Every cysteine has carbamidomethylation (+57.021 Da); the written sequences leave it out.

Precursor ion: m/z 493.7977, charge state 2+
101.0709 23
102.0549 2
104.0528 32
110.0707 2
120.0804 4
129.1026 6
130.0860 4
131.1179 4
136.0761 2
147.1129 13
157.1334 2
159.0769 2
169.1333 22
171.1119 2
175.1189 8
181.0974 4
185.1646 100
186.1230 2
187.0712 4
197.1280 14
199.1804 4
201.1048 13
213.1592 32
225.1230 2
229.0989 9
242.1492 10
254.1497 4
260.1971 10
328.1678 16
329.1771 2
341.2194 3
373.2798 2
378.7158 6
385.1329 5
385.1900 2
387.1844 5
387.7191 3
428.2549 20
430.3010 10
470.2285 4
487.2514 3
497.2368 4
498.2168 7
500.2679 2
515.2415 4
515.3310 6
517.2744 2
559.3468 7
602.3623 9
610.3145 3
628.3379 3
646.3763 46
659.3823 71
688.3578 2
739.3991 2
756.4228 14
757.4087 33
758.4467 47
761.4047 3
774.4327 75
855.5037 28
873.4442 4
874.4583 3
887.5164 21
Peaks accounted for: 147.1129 y1, 260.1971 y2, 373.2798 y3, 430.3010 y4, 559.3468 y5, 646.3763 y6, 774.4327 y7, 387.7191 y7²⁺, 887.5164 y8, 213.1592 b2, 341.2194 b3, 428.2549 b4, 129.1026 y1-H2O, 130.0860 y1-NH3, 756.4228 y7-H2O, 757.4087 y7-NH3, 378.7158 y7-H2O²⁺, 185.1646 a2, 159.0769 internal-EG-CO, 171.1119 internal-GL, 187.0712 internal-EG, 242.1492 internal-LQ, 387.1844 internal-SEGL, 101.0709 immonium Q, 102.0549 immonium E
Possible identities:
1. VLQSEGLIK: 99%
Modified residues: none
Formula: C44H79N11O14
Mass error: +0.1 ppm
Intensity explained: 56%
Bonds covered: 8 of 8
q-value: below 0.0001
Order not fixed by the main ion series: none

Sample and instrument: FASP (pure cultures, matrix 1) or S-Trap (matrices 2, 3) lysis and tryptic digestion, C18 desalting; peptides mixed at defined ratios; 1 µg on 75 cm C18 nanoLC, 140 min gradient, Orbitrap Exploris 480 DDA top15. Proteolysis was carried out with trypsin. Tandem mass spectra were obtained on Orbitrap Exploris 480 by means of HCD fragmentation.